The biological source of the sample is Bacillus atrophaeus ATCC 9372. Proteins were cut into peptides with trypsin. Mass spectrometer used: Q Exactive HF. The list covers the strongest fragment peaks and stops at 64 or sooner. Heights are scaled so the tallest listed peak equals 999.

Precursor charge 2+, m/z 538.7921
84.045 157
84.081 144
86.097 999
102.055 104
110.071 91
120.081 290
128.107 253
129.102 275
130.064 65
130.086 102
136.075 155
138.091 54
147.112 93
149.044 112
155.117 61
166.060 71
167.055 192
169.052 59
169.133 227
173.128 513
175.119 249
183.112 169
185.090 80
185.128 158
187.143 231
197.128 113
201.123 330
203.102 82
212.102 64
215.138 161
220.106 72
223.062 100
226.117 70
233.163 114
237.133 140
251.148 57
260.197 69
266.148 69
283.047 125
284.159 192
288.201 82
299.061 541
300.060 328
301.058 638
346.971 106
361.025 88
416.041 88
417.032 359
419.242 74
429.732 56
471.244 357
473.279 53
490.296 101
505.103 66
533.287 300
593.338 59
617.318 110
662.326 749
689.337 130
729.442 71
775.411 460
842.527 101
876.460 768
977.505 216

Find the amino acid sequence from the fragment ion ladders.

Precursor record: m/z 538.7921 | charge 2+ | neutral mass 1075.570 Da.

y series, read from the C-terminus, beginning at water plus a proton (19.018):
y1 175.119: +156.101 = R
y2 288.201: +113.082 = L/I
y3 419.242: +131.041 = M
y4 533.287: +114.045 = N
y5 662.326: +129.039 = E
y6 775.411: +113.085 = L/I
y7 876.460: +101.049 = T
y8 977.505: +101.045 = T
End of the y ladder to MH+: 99.07 = V

Match: VTTLENMIR, calculated mass 1075.570 Da. The mass differences alone cannot distinguish L from I.

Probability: 0.99
Matched peaks: 84.045 [imm(E-H2O)], 86.097 [imm(L/I)], 102.055 [imm(E)], 173.128 [a(2)], 175.119 [y(1)], 183.112 [b(2)-H2O], 185.090 [internal-TT-H2O], 187.143 [internal-TL-CO], 197.128 [internal-TL-H2O], 201.123 [b(2)], 203.102 [internal-TT], 215.138 [internal-TL], 284.159 [b(3)-H2O], 288.201 [y(2)], 419.242 [y(3)], 429.732 [y(7)-H2O++], 533.287 [y(4)], 662.326 [y(5)], 775.411 [y(6)], 876.460 [y(7)], 977.505 [y(8)]